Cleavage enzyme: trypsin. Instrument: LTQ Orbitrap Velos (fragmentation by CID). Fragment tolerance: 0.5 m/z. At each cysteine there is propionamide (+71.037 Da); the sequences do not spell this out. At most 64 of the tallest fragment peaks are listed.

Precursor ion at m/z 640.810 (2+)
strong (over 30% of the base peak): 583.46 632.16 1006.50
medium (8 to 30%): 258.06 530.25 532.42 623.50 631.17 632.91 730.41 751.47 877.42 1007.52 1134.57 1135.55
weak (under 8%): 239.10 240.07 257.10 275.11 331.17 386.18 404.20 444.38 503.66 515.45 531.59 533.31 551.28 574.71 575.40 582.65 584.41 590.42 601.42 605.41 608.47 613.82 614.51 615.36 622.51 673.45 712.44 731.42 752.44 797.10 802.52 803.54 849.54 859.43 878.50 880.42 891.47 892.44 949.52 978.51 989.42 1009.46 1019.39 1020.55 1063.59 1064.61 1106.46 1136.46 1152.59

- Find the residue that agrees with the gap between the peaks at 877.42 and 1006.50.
  Delta = 129.08; match: glutamate (E) (residue mass 129.04).

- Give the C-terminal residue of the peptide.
  Lysine (K)

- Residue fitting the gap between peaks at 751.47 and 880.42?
  The step is 128.95; glutamate (E) has residue mass 129.04 and matches it.

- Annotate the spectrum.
  275.11 y2
404.20 y3
551.28 y4
751.47 y6
880.42 y7
1009.46 y8
583.46 y9²⁺
530.25 b4
730.41 b6
877.42 b7
1006.50 b8
1134.57 b9
386.18 y3-H2O
712.44 b6-H2O
859.43 b7-H2O
989.42 b8-NH3
615.36 a5
978.51 a8
632.16 precursor-H2O²⁺
731.42 b6 isotope
752.44 y6 isotope
878.50 b7 isotope
1007.52 b8 isotope
1135.55 b9 isotope

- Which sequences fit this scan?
  - DREELSFEQK, probability 99%

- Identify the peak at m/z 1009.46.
  Ion: y8. m/z: 1009.46. Corresponds to the last 8 residues (EELSFEQK), charge 1+.

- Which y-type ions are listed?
  y2, y3, y4, y6, y7, y8 and y9.

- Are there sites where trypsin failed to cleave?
  1, located after R2.

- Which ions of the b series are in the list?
  b4, b6, b7, b8 and b9.